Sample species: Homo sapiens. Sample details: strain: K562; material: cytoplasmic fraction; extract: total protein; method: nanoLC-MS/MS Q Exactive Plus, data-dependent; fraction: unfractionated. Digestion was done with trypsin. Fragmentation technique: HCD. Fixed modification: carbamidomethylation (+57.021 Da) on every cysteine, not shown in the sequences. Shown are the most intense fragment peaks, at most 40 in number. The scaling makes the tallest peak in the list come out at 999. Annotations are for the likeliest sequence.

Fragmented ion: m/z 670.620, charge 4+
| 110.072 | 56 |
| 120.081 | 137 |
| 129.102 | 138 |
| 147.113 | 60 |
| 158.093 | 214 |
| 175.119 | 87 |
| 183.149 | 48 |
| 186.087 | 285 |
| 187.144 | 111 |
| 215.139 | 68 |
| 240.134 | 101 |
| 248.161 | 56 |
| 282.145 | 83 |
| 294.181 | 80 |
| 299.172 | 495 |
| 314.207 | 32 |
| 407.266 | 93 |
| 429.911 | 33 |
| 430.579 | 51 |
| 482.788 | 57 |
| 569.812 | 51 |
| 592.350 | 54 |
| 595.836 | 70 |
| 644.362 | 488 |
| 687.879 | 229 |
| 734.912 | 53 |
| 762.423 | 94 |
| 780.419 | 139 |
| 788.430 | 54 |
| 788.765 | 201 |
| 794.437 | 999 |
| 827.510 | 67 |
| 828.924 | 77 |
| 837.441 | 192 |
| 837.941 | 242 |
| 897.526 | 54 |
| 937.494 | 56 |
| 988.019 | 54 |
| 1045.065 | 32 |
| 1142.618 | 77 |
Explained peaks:
y1: 175.119
y8: 827.510
y9(2+): 482.788
y11(2+): 595.836
y12(2+): 644.362
y12(3+): 429.911
y13(2+): 687.879
y15(2+): 780.419
y16(2+): 837.441
y18(2+): 937.494
y19(2+): 988.019
y22(2+): 1142.618
y23(3+): 794.437
b2: 186.087
b3: 299.172
b6: 592.350
y16-NH3(2+): 828.924
b3-NH3: 282.145
a2: 158.093
internal LT-CO: 187.144
internal LT: 215.139
internal APA: 240.134
internal PPV: 294.181
internal VLT: 314.207
internal LPPV: 407.266
imm(H): 110.072
y16(2+) 13C: 837.941
Peptide: NALPPVLTTVNGQSPPEHSAPAKVVR
Confidence: 99%
Alternatives: nothing close
Formula: C118H195N35O36; Explained intensity: 82%; Backbone bonds with an ion: 14 of 25; Source protein: La-related protein 1 (LARP1, Q6PKG0); Location: 130-155; Organism: Homo sapiens; Observed mass: 2678.451 Da